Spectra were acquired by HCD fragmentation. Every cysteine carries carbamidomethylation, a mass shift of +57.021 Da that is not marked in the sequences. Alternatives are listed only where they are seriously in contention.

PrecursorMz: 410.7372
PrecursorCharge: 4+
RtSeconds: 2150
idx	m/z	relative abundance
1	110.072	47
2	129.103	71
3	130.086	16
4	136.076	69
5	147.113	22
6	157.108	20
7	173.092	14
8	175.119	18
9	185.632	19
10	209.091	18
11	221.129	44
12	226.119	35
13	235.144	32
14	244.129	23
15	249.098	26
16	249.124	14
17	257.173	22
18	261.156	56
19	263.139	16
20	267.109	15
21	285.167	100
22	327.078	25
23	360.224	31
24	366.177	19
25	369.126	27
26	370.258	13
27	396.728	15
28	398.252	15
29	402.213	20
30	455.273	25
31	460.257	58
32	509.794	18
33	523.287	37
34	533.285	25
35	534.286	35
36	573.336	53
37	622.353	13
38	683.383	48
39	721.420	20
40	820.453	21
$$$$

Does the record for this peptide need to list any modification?
None.

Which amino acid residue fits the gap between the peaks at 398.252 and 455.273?
A difference of 57.021 is observed; it matches glycine (G), residue mass 57.021.

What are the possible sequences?
RQIGVEHVVVYVNK
Estimated probability: 99%

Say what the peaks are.
110.072,immonium H
129.103,y1-H2O
130.086,y1-NH3
136.076,immonium Y
147.113,y1
235.144,internal-VY-CO
244.129,y2-NH3
249.098,internal-EH-H2O
257.173,a2
261.156,y2
263.139,internal-VY
267.109,internal-EH
285.167,b2
360.224,y3
366.177,internal-VEH
370.258,a3
398.252,b3
402.213,b7-NH3^2
455.273,b4
460.257,b8^2
509.794,b9^2
523.287,y4
622.353,y5
683.383,b6
721.420,y6

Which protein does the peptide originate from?
Elongation factor Tu, mitochondrial (TUFM, P49411), residues 172 to 185.